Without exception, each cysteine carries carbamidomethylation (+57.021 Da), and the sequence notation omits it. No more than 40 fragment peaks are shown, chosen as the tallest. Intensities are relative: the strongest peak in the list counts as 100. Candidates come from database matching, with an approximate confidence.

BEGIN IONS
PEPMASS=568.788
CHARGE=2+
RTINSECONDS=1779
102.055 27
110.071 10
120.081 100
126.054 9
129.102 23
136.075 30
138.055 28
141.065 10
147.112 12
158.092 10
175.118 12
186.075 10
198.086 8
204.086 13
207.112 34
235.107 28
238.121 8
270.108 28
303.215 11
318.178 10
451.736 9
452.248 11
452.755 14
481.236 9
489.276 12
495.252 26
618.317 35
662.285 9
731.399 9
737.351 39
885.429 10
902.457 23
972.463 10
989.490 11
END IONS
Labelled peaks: y1 +K 147.112; y2 +R 303.215; y4 +AD 489.276; y5 +E 618.317; y6 +L 731.399; y8 +GN 902.457; y8++ 451.736; y9 +S 989.490; y9++ 495.252; b2 +FS 235.107; y1-H2O 129.102; y8-NH3 885.429; a2 207.112; imm E 102.055; imm F 120.081
Likeliest peptide: FSGNLEADRK
Probability correct: 99%
Modifications: none | Molecular formula: C48H77N15O17 | Monoisotopic mass: 1135.5622 Da | Intensity explained: 57% | Cleavages seen: 7 of 9 | Observed mass: 1135.561 Da | Residues the ladder does not order: G3-N4, A7-D8

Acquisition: Proteolysis: trypsin. Which instrument and fragmentation? Q Exactive HF and HCD.